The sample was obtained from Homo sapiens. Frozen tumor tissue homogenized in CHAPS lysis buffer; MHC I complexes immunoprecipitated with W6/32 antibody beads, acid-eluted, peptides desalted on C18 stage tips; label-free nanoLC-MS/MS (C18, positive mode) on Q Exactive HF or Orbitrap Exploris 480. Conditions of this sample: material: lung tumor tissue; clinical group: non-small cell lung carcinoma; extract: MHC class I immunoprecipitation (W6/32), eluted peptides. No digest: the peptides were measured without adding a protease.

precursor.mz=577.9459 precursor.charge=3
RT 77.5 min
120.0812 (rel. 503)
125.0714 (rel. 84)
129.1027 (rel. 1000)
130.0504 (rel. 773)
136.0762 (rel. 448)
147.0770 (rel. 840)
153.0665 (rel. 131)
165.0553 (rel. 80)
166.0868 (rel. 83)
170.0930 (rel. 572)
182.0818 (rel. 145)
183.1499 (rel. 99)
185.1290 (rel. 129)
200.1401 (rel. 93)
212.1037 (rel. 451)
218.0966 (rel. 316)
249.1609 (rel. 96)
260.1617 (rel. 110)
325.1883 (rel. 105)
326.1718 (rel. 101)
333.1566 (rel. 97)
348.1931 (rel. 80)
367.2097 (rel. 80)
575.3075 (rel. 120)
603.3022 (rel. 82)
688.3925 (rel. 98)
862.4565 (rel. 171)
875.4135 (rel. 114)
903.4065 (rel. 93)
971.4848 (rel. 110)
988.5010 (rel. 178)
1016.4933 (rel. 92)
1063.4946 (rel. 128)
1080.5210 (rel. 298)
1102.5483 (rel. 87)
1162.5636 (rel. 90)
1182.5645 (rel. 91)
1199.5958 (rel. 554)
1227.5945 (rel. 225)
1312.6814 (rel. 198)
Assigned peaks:
mz,ion
147.0770,y1 +Q
260.1617,y2 +I
862.4565,y7
1162.5636,y10 +NAD
130.0504,y1-17
218.0966,a2
325.1883,internal PNL
120.0812,Imm-F
First choice: NMPNLNADQRNGFIQ 90%
PTMs: none | Elemental formula: C72H114N24O24S | Calculated mass: 1730.8159 Da | Precursor error: +0.0 ppm | Share of listed intensity explained: 32% | Protein: Immunoglobulin G-binding protein A (spa, P38507) | Position in protein: 52-66 | Species: Staphylococcus aureus